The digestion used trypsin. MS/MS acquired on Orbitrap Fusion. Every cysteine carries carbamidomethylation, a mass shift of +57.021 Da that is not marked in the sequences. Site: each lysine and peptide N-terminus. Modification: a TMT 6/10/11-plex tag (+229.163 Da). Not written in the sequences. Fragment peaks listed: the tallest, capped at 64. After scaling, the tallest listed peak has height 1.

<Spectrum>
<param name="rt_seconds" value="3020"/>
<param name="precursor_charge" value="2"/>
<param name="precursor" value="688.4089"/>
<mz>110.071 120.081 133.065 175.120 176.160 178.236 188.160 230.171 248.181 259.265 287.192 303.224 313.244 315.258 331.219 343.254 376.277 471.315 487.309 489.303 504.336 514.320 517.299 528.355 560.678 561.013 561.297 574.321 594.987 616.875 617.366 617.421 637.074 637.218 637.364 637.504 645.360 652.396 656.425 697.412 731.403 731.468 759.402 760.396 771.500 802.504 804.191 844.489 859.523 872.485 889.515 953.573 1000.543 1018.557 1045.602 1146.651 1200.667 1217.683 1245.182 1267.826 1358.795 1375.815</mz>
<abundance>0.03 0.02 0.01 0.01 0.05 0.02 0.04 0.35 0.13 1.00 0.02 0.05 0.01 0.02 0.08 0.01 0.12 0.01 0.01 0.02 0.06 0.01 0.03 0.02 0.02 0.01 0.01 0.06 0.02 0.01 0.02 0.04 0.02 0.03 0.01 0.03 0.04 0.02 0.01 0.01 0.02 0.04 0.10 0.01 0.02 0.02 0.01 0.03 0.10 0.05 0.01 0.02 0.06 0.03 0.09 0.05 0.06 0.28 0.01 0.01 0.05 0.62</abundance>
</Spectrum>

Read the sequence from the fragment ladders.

Precursor at m/z 688.4089 and 2+, hence neutral mass 1374.803 Da.

In the y series, reading runs from the C-terminus and begins at water plus a proton (19.018):
y1 376.277: +357.259 = K(+229.16)
y2 504.336: +128.059 = Q
y3 617.421: +113.085 = L/I
y4 731.468: +114.047 = N
y5 802.504: +71.036 = A
y6 859.523: +57.019 = G
y7 1045.602: +186.079 = W
Intact peptide (MH+) less the final y ion: 330.21 = T with the terminal +229.16

b series from the N-terminal end, starting value H+ (1.007):
b1 331.219: +330.212 = T with the terminal +229.16
b2 517.299: +186.080 = W
b3 574.321: +57.022 = G
b4 645.360: +71.039 = A
b5 759.402: +114.042 = N
b6 872.485: +113.083 = L/I
b7 1000.543: +128.058 = Q
Final b -> MH+ less water: 357.26 = K(+229.16)

It matches TWGANLQK, which is 1374.803 Da by calculation. The masses do not tell L from I, so that choice is not read from the ladders.

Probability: 99%
Marked peaks: 230.171: cleaved tag, 303.224: a1, 331.219: b1, 376.277: y1, 487.309: y2-NH3, 489.303: a2, 504.336: y2, 517.299: b2, 574.321: b3, 617.366: a4, 617.421: y3, 645.360: b4, 731.403: a5, 731.468: y4, 759.402: b5, 802.504: y5, 844.489: a6, 859.523: y6, 872.485: b6, 1000.543: b7, 1045.602: y7, 1375.815: p